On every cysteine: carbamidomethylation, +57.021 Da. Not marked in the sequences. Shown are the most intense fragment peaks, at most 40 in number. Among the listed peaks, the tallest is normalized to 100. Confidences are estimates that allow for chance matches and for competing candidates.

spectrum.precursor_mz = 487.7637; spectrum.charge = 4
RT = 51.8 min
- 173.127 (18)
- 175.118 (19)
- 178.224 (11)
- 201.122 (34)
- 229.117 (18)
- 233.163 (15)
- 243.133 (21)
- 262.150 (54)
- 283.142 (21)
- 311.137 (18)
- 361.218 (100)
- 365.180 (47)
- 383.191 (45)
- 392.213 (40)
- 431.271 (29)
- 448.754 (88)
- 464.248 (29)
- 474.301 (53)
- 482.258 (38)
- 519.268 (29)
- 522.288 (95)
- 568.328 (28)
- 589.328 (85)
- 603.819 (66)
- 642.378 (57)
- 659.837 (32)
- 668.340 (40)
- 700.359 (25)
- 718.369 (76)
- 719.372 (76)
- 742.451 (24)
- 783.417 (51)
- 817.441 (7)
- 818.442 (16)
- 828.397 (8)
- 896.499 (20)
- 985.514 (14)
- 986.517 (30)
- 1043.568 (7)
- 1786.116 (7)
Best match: EGLTVLEYFINTHGARK
Probability correct: 90%
Close rivals: none close
Modified residues: none | Elemental formula: C88H138N24O26 | Calculated mass: 1947.0214 Da | Precursor error: +2.2 ppm | Backbone bonds with an ion: 7 of 16 | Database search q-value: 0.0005 | Residues whose order the peaks leave open: E1-L6, N11-T12, G14-K17
Interpreted peaks: 383.191: b4-H2O+, 392.213: y7++, 431.271: y4+, 448.754: y8++, 482.258: b5-H2O+, 522.288: y9++, 568.328: y5+, 603.819: y10++, 668.340: y11++, 783.417: y7+, 896.499: y8+, 1043.568: y9+

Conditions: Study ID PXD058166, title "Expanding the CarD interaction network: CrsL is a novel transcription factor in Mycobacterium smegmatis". Taxon: Mycolicibacterium smegmatis. Sample details: material: cells; genotype: CarD-FLAG; treatment: anhydrotetracycline induction; dose: 1 ng/mL anhydrotetracycline; time: stationary phase (24 h); medium: Middlebrook 7H9 with 0.2% glycerol and 0.05% Tween 80; extract: anti-FLAG immunoprecipitation eluate. Protein digestion was performed with trypsin. Instrument: Orbitrap Fusion Lumos; fragmentation: HCD.